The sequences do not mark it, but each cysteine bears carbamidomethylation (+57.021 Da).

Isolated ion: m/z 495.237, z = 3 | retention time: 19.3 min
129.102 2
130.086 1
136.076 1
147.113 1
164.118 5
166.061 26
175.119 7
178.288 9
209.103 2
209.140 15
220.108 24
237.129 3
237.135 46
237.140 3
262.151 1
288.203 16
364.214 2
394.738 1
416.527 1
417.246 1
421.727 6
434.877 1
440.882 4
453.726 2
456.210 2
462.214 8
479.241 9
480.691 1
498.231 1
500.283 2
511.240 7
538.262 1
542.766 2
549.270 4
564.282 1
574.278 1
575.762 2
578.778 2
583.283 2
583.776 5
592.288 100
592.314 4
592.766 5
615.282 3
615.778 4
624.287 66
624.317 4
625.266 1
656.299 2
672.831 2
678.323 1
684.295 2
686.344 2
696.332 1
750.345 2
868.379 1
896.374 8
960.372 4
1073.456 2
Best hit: VHPEDRGEM[Oxidation]ELR
Match confidence: 0.99
Lower-ranked matches: -
Modifications: oxidation on M9
Calculated monoisotopic mass: 1482.6885 Da
Bond coverage: 10 of 11
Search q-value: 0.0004
Measured neutral mass: 1482.689 Da
Fragment matches: 175.119 = y1, 288.203 = y2, 417.246 = y3, 564.282 = y4, 750.345 = y6, 453.726 = y7^2, 511.240 = y8^2, 575.762 = y9^2, 624.287 = y10^2, 416.527 = y10^3, 462.214 = y11^3, 237.135 = b2, 500.283 = y4-64, 686.344 = y6-64, 421.727 = y7-64^2, 479.241 = y8-64^2, 592.288 = y10-64^2, 615.282 = y10-18^2, 615.778 = y10-17^2, 209.140 = a2, 498.231 = int. PEDR, 684.295 = int. PEDRGE

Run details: Biological source: Escherichia coli. Protein digestion was performed with trypsin. The mass spectrometer was Orbitrap Fusion Lumos.